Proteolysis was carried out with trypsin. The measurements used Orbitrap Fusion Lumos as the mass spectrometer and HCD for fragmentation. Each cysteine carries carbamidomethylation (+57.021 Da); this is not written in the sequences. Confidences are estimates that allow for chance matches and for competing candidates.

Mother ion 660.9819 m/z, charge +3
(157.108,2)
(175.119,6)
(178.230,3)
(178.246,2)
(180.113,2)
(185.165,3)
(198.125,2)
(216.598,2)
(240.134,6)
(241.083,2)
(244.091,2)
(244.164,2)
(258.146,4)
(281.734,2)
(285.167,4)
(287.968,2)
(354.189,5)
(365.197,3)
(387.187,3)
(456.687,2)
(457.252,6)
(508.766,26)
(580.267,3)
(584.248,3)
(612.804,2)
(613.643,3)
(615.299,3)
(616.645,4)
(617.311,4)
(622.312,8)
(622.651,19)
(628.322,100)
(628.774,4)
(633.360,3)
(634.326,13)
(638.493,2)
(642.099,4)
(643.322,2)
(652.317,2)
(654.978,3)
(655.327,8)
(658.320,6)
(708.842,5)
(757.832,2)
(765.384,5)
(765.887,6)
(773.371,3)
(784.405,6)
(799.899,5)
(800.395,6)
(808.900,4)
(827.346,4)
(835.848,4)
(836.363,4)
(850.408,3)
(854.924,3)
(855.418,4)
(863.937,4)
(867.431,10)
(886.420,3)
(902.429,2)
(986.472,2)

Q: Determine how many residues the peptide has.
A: 17 residues.

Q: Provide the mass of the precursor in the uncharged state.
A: 1979.924 Da, which is the difference m/z − 1.00728 multiplied by 3.

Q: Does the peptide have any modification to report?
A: Yes, modified as follows: phosphorylation on S3.

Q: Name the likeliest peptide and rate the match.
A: RQS(+79.97)LTSPDSQSTRPANR (99%)

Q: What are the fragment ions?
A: 157.108 is y1-H2O; 175.119 is y1; 285.167 is b2; 354.189 is b3-H3PO4; 457.252 is y4; 508.766 is y9++; 628.322 is precursor-H3PO4+++; 654.978 is precursor-H2O+++; 658.320 is y12++; 708.842 is y13++; 765.384 is y14++; 765.887 is y14++ isotope; 784.405 is y7-NH3; 799.899 is y15-H3PO4++; 800.395 is y15-H3PO4++ isotope; 854.924 is b16-H3PO4++; 855.418 is b16-H3PO4++ isotope; 867.431 is b8-H3PO4

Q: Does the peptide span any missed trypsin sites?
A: missed=1; after R1.